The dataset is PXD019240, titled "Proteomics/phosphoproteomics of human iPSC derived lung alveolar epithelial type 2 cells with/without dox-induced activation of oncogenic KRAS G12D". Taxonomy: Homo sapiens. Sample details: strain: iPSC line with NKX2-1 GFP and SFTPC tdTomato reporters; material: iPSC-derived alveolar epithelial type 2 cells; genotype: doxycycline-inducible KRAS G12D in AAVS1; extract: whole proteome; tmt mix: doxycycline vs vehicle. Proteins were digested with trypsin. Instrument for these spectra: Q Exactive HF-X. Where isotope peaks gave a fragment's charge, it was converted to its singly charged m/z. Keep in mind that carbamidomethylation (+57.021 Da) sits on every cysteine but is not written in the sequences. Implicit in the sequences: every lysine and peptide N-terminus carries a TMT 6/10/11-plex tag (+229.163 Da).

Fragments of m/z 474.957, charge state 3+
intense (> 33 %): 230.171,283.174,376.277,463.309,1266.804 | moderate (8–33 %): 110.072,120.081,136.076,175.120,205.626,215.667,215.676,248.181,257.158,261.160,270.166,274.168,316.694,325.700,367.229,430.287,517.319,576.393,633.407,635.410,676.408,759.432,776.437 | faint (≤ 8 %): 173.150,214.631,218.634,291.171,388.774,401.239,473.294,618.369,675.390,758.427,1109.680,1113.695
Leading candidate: TVSTGTALSK [near certain]
Formula: C56[13C]8H113N13[15N]2O20
Share of listed intensity explained: 41%
Protein: Optineurin (OPTN, Q96CV9)
Neutral mass: 1421.849 Da
Order taken from the database: T1-V2
What each peak is: 230.171 -> intact tag, 376.277 -> y1+, 430.287 -> b2+, 463.309 -> y2+, 517.319 -> b3+, 576.393 -> y3+, 618.369 -> b4+, 675.390 -> b5+, 758.427 -> b6-H2O+, 776.437 -> b6+